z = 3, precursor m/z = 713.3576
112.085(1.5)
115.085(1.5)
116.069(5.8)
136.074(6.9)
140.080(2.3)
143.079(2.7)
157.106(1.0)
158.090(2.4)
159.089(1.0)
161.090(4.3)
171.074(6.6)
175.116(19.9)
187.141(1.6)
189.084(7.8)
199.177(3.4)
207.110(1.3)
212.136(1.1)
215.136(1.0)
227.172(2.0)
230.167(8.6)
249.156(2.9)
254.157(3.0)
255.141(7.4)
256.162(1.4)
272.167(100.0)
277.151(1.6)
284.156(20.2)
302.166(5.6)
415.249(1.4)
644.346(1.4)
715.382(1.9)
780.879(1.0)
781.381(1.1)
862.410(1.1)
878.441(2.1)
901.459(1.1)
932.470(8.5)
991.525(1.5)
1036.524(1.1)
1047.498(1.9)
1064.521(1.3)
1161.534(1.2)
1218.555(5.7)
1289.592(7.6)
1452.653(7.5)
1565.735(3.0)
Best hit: STILYAGNDK[+229.1629]WC[+57.0215]LDPR (0.90)
PTMs: a TMT 6/10/11-plex tag on K10 and carbamidomethylation on C12 | Theoretical neutral mass: 2137.0829 Da | Protein match: Neurotrimin (Ntm, Q99PJ0)
Labelled peaks:
m/z 112.085: Imm-R-NH3
m/z 136.074: Imm-Y
m/z 157.106: y1-H2O+
m/z 158.090: y1-NH3+
m/z 159.089: Imm-W
m/z 161.090: a2+
m/z 171.074: b2-H2O+
m/z 175.116: y1+
m/z 187.141: internal TI-CO
m/z 189.084: b2+
m/z 199.177: internal IL-CO
m/z 215.136: internal TI
m/z 227.172: internal IL
m/z 230.167: tag ion
m/z 249.156: internal LY-CO
m/z 254.157: y2-H2O+
m/z 255.141: y2-NH3+
m/z 272.167: y2+
m/z 277.151: internal LY
m/z 284.156: b3-H2O+
m/z 302.166: b3+
m/z 415.249: b4+
m/z 644.346: internal GNDK[+229.1629]
m/z 780.879: y11++
m/z 781.381: y11++ M+1
m/z 862.410: y12++

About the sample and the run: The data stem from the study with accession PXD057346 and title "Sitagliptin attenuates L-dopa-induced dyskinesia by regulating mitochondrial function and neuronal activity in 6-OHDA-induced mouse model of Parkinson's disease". Organism of origin: Mus musculus. Sample conditions: run type: fraction series; material: striatum; mixed conditions: vehicle + L-dopa and sitagliptin + L-dopa; fraction: fraction 01. The peptides result from digestion with trypsin. Fragmentation was carried out by HCD, with Orbitrap Exploris 240 as the instrument.